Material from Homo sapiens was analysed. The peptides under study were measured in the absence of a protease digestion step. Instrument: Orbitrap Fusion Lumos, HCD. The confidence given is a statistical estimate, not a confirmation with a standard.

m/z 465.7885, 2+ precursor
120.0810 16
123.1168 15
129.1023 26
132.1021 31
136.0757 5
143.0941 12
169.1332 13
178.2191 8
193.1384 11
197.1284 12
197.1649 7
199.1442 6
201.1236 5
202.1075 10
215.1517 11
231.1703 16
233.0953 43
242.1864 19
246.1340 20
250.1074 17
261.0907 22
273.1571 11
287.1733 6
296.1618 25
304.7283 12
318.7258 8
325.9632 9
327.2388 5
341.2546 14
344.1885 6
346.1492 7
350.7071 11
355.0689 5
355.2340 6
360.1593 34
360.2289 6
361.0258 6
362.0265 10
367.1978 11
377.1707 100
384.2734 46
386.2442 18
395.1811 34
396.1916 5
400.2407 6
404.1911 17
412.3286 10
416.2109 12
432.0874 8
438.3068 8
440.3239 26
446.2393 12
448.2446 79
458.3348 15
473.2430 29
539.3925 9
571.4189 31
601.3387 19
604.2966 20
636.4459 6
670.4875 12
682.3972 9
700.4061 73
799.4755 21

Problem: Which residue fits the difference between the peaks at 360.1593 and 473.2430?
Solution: The distance between the peaks is 113.0837, which fits the residue mass of leucine or isoleucine (L/I), 113.0841.

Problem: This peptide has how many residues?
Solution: The peptide has 8 residues.

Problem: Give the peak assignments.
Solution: 132.1021 [y_1]; 231.1703 [y_2]; 458.3348 [y_4]; 571.4189 [y_5]; 670.4875 [y_6]; 261.0907 [b_2]; 360.1593 [b_3]; 473.2430 [b_4]; 601.3387 [b_5]; 700.4061 [b_6]; 350.7071 [b_6++]; 799.4755 [b_7]; 400.2407 [b_7++]; 440.3239 [y_4-H2O]; 682.3972 [b_6-H2O]; 233.0953 [a_2]; 327.2388 [KVV internal]; 341.2546 [VLK internal]

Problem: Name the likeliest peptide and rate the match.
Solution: EMVLKVVL (prob. 99%)

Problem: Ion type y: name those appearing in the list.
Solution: y1, y2, y4, y5 and y6.

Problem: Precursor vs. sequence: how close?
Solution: Calculation gives m/z 465.7883, hence an error of +0.5 ppm.